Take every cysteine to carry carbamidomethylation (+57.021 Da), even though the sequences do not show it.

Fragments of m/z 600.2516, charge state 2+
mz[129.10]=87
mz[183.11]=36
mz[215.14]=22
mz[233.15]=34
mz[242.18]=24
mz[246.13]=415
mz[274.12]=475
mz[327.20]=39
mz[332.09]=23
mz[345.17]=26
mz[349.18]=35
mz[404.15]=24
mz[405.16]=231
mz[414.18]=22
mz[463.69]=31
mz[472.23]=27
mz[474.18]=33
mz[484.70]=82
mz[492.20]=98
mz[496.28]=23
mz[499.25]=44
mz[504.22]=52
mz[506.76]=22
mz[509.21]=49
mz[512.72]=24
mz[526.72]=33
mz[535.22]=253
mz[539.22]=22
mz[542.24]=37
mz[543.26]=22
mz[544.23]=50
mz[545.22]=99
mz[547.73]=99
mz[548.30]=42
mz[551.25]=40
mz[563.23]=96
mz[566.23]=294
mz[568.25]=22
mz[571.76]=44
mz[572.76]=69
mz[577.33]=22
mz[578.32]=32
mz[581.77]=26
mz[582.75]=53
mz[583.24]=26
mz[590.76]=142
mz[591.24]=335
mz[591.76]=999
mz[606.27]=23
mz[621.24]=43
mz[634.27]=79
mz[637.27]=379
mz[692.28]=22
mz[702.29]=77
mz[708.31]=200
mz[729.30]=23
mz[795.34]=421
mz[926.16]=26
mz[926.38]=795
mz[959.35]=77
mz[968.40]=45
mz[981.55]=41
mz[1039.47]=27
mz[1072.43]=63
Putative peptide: CIMSAAGCRSS
P(correct): 99%
Mods: only the fixed ones
Chemical formula: C44H78N16O17S3
Monoisotopic mass: 1198.4893 Da
Intensity explained: 60%
Neutral mass: 1198.489 Da
Ions assigned: 246.13 (a(2)), 274.12 (b(2)), 349.18 (y(3)), 405.16 (b(3)), 463.69 (y(9)++), 474.18 (b(4)-H2O), 492.20 (b(4)), 504.22 (b(9)++), 509.21 (y(4)), 539.22 (b(10)-NH3++), 545.22 (b(5)-H2O), 547.73 (b(10)++), 563.23 (b(5)), 566.23 (y(5)), 591.24 (prec-H2O++), 606.27 (a(6)), 634.27 (b(6)), 637.27 (y(6)), 708.31 (y(7)), 795.34 (y(8)), 926.38 (y(9)), 1039.47 (y(10))

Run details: Sample conditions: run type: standard. Spectra were acquired by HCD fragmentation. Source: synthetic peptides.